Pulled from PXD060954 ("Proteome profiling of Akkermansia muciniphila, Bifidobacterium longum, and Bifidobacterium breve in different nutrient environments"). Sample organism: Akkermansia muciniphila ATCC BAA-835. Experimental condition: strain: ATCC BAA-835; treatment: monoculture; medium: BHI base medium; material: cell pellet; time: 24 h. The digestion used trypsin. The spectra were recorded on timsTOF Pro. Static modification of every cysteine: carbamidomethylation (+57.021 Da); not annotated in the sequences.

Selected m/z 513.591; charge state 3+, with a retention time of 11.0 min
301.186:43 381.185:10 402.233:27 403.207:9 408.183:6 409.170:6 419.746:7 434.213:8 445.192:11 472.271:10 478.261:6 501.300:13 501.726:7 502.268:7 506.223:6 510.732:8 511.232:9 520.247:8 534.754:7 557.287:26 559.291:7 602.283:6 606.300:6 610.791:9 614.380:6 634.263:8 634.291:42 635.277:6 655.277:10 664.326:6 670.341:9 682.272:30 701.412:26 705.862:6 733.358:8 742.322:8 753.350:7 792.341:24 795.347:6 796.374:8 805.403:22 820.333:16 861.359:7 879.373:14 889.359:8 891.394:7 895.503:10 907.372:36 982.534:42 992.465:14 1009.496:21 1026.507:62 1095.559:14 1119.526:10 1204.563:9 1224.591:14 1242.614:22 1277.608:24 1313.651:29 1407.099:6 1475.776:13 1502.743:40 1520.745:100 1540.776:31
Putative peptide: QPAEMSGHSLVTPGK
Confidence: confident
Other possibilities: none in contention
Chemical formula: C65H107N19O22S; Calculated monoisotopic mass: 1537.7559 Da; Explained intensity: 37%; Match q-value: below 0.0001; Protein: 2,3-bisphosphoglycerate-independent phosphoglycerate mutase (gpmI, B2UMU5); Precursor neutral mass: 1537.751 Da
Identified fragments:
301.186 43 y(3)
381.185 10 ?
402.233 27 y(4)
403.207 9 ?
408.183 6 b(4)-H2O
409.170 6 b(4)-NH3
419.746 7 y(8)++
434.213 8 ?
445.192 11 ?
472.271 10 ?
478.261 6 ?
501.300 13 y(5)
501.726 7 ?
502.268 7 ?
506.223 6 ?
510.732 8 b(10)-H2O++
511.232 9 b(10)-NH3++
520.247 8 ?
534.754 7 ?
557.287 26 y(11)++
559.291 7 ?
602.283 6 ?
606.300 6 ?
610.791 9 b(12)-H2O++
614.380 6 y(6)
634.263 8 ?
634.291 42 ?
635.277 6 ?
655.277 10 ?
664.326 6 ?
670.341 9 ?
682.272 30 ?
701.412 26 y(7)
705.862 6 y(14)++
733.358 8 ?
742.322 8 ?
753.350 7 ?
792.341 24 ?
795.347 6 ?
796.374 8 ?
805.403 22 ?
820.333 16 b(8)-H2O
861.359 7 ?
879.373 14 ?
889.359 8 ?
891.394 7 ?
895.503 10 y(9)
907.372 36 b(9)-H2O
982.534 42 y(10)
992.465 14 ?
1009.496 21 ?
1026.507 62 ?
1095.559 14 y(11)-H2O
1119.526 10 b(11)-H2O
1204.563 9 ?
1224.591 14 y(12)-H2O
1242.614 22 y(12)
1277.608 24 ?
1313.651 29 y(13)
1407.099 6 ?
1475.776 13 ?
1502.743 40 ?
1520.745 100 ?
1540.776 31 ?